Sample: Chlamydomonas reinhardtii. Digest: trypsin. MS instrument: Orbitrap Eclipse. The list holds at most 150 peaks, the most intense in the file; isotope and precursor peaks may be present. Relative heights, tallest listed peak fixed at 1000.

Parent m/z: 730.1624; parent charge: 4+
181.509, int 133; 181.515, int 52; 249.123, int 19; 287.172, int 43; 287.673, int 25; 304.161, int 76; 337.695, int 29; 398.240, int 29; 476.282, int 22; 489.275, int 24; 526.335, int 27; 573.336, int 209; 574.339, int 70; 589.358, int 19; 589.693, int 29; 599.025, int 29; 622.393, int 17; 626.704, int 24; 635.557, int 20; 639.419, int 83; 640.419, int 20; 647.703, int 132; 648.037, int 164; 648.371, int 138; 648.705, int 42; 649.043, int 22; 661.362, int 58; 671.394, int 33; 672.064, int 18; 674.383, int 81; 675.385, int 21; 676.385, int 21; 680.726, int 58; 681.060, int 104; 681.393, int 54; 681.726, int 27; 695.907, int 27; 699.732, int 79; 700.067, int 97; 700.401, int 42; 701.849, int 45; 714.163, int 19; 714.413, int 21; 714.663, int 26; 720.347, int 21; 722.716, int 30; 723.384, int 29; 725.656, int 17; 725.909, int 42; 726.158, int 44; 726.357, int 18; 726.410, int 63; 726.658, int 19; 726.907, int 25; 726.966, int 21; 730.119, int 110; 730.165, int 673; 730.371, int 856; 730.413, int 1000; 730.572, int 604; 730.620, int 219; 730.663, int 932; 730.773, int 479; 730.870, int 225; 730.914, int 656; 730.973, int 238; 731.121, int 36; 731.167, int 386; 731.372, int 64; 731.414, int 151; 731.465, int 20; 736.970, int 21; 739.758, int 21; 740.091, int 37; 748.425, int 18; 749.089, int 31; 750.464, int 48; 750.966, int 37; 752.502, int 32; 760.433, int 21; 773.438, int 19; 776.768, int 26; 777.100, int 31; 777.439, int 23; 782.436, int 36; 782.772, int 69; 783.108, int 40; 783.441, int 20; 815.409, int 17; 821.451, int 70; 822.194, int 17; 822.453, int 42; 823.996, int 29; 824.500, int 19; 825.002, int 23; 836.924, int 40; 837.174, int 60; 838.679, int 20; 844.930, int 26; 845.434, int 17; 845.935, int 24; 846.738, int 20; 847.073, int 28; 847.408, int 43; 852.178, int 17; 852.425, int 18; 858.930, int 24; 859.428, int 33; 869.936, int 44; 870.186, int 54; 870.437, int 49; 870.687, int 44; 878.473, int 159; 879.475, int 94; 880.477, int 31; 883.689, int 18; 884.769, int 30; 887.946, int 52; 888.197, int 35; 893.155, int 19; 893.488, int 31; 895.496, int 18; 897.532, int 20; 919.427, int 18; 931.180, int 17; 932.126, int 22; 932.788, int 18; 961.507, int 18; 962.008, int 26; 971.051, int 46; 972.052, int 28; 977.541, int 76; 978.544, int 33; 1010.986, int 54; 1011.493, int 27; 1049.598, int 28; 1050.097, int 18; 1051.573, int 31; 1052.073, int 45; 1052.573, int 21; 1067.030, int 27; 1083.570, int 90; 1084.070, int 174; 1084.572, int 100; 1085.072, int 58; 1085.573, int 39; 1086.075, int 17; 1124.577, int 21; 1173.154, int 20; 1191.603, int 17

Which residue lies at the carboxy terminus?
Arginine (R)

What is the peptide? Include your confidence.
KLAVNLIPFPRLHFFM[Oxidation]VGFTPLTSR
Match probability: 0.99

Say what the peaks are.
- y4, 476.282
- y5, 573.336
- y5 2+, 287.172
- y6, 674.383
- y6 2+, 337.695
- y7, 821.451
- y8, 878.473
- y9, 977.541
- y9 2+, 489.275
- y10, 1124.577
- y16 2+, 961.507
- y18 2+, 1083.570
- y18 3+, 722.716
- b5, 526.335
- b6, 639.419
- b7, 752.502
- b13 2+, 750.464
- b14 2+, 823.996
- b15 2+, 897.532
- b16 2+, 971.051
- b16 3+, 647.703
- b17 3+, 680.726
- b18 3+, 699.732
- b20 2+, 1173.154
- b20 3+, 782.436
- y18-CH4SO 2+, 1051.573
- b6-NH3, 622.393
- p-CH4SO 4+, 714.163
- p-H2O 4+, 725.656
- p-NH3 4+, 725.909
- p 4+, 730.165
- internal FT, 249.123
- internal LAVN, 398.240
- internal PFPRLH, 748.425
- y5 2+ isotope, 287.673
- y5 isotope, 574.339
- b6 isotope, 640.419
- b16 3+ isotope, 648.037
- b16 3+ 2nd isotope, 648.371
- b16 3+ 3rd isotope, 648.705
- y6 isotope, 675.385
- b17 3+ isotope, 681.060
- b17 3+ 2nd isotope, 681.393
- b17 3+ 3rd isotope, 681.726
- b18 3+ isotope, 700.067
- b18 3+ 2nd isotope, 700.401
- p-CH4SO 4+ isotope, 714.413
- p-CH4SO 4+ 2nd isotope, 714.663
- p-NH3 4+ isotope, 726.158
- p-NH3 4+ 2nd isotope, 726.410
- p-NH3 4+ 3rd isotope, 726.658
- p 4+ isotope, 730.413
- p 4+ 2nd isotope, 730.663
- p 4+ 3rd isotope, 730.914
- b13 2+ isotope, 750.966
- b20 3+ isotope, 782.772
- b20 3+ 2nd isotope, 783.108
- b20 3+ 3rd isotope, 783.441
- y7 isotope, 822.453
- b14 2+ isotope, 824.500
- b14 2+ 2nd isotope, 825.002
- y8 isotope, 879.475
- y8 2nd isotope, 880.477
- y16 2+ isotope, 962.008
- y9 isotope, 978.544
- y18-CH4SO 2+ isotope, 1052.073
- y18-CH4SO 2+ 2nd isotope, 1052.573
- y18 2+ isotope, 1084.070
- y18 2+ 2nd isotope, 1084.572
- y18 2+ 3rd isotope, 1085.072

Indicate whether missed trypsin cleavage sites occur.
2, C-terminal to K1 and R11.

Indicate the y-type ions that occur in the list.
y4, y5, y6, y7, y8, y9, y10, y16 and y18.

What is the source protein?
Tubulin beta-1/beta-2 chain (TUBB1, P04690), residues 252 to 276.